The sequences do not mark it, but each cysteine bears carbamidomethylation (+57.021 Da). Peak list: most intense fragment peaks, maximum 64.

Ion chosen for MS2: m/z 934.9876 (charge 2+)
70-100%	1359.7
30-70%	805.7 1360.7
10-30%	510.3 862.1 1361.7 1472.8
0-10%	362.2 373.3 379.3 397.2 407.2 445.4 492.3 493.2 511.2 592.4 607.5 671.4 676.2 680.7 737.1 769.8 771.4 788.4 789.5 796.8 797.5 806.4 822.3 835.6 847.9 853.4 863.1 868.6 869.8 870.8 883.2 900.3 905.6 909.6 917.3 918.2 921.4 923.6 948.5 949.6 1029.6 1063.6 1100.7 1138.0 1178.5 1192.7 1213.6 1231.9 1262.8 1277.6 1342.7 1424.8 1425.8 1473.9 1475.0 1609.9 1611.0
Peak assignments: 445.4: y4 | 592.4: y5 +F | 948.5: y8 +EQV | 1063.6: y9 +D | 1262.8: y11 +AQ | 1359.7: y12 +P | 1472.8: y13 +L | 737.1: y13^2 | 397.2: b3 +MKH | 510.3: b4 +L | 806.4: b7 +PAQ | 921.4: b8 +D | 1178.5: b10 +EQ | 1277.6: b11 +V | 1424.8: b12 +F | 862.1: b15^2 +NAI | 1342.7: y12-17 | 379.3: b3-18 | 492.3: b4-18 | 788.4: b7-18 | 805.7: y14^2 or b14^2 | 511.2: b4 M+1 | 949.6: y8 M+1 | 1360.7: y12 M+1 | 1473.9: y13 M+1
Peptide call: MKHLPAQDEQVFNAIK
Posterior probability: 99%
Cleavages seen: 9 of 15; Protein: Serine hydroxymethyltransferase (glyA, P39148); Protein's organism: Bacillus subtilis; Precursor neutral mass: 1867.961 Da; Order not fixed by the main ion series: M1-H3, A6-Q7, E9-Q10, N13-I15

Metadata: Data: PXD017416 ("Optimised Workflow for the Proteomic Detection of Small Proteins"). Sampled organism(s): Bacillus subtilis subsp. subtilis str. 168. Sample details: strain: 168 trp+; material: cells (intracellular proteins); extract: Lys-C digest; method: LTQ Orbitrap Elite, CID. The experiment used CID for fragmentation. Fragments were measured at unit resolution, so match them within 0.5 m/z.